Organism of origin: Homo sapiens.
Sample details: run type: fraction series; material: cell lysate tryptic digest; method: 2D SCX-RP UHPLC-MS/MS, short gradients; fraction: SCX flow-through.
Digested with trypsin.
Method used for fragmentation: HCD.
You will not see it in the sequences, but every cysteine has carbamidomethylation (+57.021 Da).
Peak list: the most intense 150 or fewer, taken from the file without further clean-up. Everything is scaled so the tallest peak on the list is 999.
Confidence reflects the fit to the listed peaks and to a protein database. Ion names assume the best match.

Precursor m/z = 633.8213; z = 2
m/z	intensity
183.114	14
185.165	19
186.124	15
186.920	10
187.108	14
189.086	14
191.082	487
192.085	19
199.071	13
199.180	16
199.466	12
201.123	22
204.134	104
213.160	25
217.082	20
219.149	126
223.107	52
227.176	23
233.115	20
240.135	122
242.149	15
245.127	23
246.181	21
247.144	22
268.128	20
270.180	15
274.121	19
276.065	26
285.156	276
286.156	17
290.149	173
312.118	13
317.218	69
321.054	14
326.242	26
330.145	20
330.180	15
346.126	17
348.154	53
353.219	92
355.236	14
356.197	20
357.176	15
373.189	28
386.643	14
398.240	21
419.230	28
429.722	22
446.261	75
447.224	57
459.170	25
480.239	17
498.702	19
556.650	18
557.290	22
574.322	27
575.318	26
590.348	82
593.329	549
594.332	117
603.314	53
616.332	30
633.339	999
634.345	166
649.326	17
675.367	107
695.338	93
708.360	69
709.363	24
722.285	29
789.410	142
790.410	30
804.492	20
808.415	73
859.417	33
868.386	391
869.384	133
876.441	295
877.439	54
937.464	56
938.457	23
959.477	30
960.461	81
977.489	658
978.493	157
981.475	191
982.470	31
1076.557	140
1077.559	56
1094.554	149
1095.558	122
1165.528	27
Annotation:
  183.114 int(VT-H2O)
  186.124 y2-H2O
  187.108 y2-NH3
  189.086 int(TS)
  191.082 b1
  192.085 b1 isotope
  201.123 int(VT)
  204.134 y2
  290.149 b2
  317.218 y3
  373.189 b3-H2O
  429.722 y8-H2O 2+
  446.261 y4
  480.239 y9-H2O 2+
  557.290 y5-NH3
  574.322 y5
  675.367 y6
  789.410 y7
  790.410 y7 isotope
  859.417 y8-NH3
  876.441 y8
  877.439 y8 isotope
  959.477 y9-H2O
  960.461 y9-NH3
  977.489 y9
  978.493 y9 isotope
  1076.557 y10
  1077.559 y10 isotope
Possible peptides:
#1 [Carbamyl]-FVTSNTQELGK [99%]
Chemical formula: C54H87N15O20
Mass error: +2.3 ppm
Matched intensity: 37%
Bonds covered: 9 of 10
From protein: Serrate RNA effector molecule homolog (SRRT, Q9BXP5)
Taxon: Homo sapiens